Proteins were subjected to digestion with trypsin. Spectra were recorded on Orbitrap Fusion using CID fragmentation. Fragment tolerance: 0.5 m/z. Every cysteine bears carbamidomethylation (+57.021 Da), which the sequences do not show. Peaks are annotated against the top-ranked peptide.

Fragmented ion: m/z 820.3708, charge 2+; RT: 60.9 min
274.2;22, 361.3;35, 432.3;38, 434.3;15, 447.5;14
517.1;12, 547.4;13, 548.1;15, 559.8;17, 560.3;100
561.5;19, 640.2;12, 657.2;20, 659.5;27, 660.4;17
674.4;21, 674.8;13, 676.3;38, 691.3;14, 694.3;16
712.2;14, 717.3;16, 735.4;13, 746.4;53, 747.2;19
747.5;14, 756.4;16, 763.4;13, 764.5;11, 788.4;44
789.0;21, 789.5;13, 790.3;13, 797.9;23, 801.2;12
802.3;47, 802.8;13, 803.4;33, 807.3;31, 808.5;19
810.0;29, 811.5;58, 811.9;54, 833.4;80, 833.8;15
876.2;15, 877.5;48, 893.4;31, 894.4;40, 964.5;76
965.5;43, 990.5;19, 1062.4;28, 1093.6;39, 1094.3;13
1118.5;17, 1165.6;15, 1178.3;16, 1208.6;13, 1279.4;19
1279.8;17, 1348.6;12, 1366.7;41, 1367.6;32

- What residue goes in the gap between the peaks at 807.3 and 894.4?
  The step is 87.1; serine (S) has residue mass 87.0 and matches it.

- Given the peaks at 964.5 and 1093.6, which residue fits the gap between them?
  The gap amounts to 129.1; the matching residue is glutamate (E) at residue mass 129.0.

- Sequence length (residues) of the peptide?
  15 residues.

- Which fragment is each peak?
  274.2	b2 or y2
361.3	y3
432.3	y4
547.4	b5 or y10^2
560.3	y5
561.5	y5 iso1
659.5	y6
676.3	b6
746.4	y7
807.3	b7
808.5	b7 iso1
811.5	prec-H2O^2
833.4	y8
894.4	b8
964.5	y9
965.5	y9 iso1
1062.4	b10-H2O
1093.6	y10
1208.6	b11
1279.4	b12 or y12
1348.6	b13-H2O
1366.7	y13
1367.6	y13 iso1

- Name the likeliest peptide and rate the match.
  1. LCSDAEMSSVQASVR, high, 99%

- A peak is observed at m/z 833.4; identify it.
  That peak, m/z 833.4, is y8: the last 8 residues (SSVQASVR), charge 1+.

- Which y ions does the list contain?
  y3, y4, y5, y6, y7, y8, y9, y10 and y13.

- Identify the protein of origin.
  Fibronectin type-II domain-containing protein (AB1Y20_018089, A0AB34JR36), residues 253 to 267.

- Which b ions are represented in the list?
  b6, b7, b8 and b11.